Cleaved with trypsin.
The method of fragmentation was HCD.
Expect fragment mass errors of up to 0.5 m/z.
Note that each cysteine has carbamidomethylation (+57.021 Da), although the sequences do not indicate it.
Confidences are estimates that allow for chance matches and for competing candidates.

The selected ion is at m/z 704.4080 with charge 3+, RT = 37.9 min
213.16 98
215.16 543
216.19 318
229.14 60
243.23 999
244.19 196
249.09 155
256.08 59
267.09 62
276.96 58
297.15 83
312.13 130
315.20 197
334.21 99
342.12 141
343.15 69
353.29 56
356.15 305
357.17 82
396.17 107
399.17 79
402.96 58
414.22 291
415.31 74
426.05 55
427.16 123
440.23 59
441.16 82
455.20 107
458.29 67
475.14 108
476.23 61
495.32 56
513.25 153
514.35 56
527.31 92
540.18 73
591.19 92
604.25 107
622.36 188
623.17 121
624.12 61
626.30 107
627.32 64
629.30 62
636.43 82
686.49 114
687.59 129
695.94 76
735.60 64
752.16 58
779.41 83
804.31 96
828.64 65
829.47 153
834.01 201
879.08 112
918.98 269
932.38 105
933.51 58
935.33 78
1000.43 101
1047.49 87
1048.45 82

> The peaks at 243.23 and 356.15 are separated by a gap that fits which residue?
The spacing of 112.92 matches leucine or isoleucine (L/I), whose residue mass is 113.08.

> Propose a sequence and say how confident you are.
IEIVVSKVPVDQVTETAKR, 0.99

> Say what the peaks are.
475.14 → y4+
604.25 → y5+
353.29 → y6++
804.31 → y7+
932.38 → y8+
1047.49 → y9+
622.36 → y11++
779.41 → y14++
243.23 → b2+
356.15 → b3+
455.20 → b4+
458.29 → y4-NH3+
215.16 → a2+
933.51 → y8+ isotope

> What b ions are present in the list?
b2, b3 and b4.

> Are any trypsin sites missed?
Yes; the enzyme missed 2, after K7 and K18.

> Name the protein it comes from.
Nitrogen regulatory PII-like protein (nrgB, Q07428), residues 65 to 83.

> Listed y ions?
y4, y5, y6, y7, y8, y9, y11 and y14.